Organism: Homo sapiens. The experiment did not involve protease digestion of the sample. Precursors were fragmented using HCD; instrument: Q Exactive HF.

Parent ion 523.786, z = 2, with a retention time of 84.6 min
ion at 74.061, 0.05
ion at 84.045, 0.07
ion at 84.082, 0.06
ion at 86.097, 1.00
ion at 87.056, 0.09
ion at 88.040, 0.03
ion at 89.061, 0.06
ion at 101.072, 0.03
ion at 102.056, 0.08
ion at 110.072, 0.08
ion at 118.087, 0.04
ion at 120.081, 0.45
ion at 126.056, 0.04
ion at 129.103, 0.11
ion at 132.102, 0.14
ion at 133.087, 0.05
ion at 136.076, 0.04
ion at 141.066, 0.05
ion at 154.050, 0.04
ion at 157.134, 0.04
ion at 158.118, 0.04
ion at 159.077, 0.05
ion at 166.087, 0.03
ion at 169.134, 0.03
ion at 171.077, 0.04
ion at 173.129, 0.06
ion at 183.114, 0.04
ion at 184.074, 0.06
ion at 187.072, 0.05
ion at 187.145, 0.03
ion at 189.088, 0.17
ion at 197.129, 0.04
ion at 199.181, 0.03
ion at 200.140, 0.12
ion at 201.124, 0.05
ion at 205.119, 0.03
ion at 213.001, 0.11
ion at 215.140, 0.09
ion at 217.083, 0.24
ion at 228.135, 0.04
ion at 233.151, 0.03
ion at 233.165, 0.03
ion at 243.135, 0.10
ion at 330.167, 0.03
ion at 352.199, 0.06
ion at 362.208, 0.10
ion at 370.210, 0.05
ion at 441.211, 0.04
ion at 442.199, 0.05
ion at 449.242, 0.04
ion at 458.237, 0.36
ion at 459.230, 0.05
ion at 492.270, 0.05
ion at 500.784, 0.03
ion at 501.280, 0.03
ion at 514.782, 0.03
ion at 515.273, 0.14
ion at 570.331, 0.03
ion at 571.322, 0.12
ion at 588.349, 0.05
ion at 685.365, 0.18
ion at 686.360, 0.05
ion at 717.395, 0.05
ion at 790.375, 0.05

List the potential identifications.
SELFTVHTL
Confidence: 0.90
Alternatives: n/a

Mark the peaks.
74.061 (immonium T), 84.045 (immonium E-H2O), 86.097 (immonium L/I), 102.056 (immonium E), 110.072 (immonium H), 120.081 (immonium F), 132.102 (y1), 173.129 (int. TV-CO), 183.114 (int. TV-H2O), 189.088 (a2), 201.124 (int. TV), 215.140 (y2-H2O), 217.083 (b2), 233.151 (y2), 243.135 (int. EL), 330.167 (b3), 352.199 (y3-H2O), 362.208 (int. LFT), 370.210 (y3), 458.237 (b8²⁺), 459.230 (b4-H2O), 514.782 (prec-H2O²⁺), 515.273 (prec-NH3²⁺), 570.331 (y5), 717.395 (y6)

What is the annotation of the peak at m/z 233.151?
Identity of m/z 233.151: y2 - the last 2 residues (TL), charge 1+.

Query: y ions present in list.
y1, y2, y3, y5 and y6.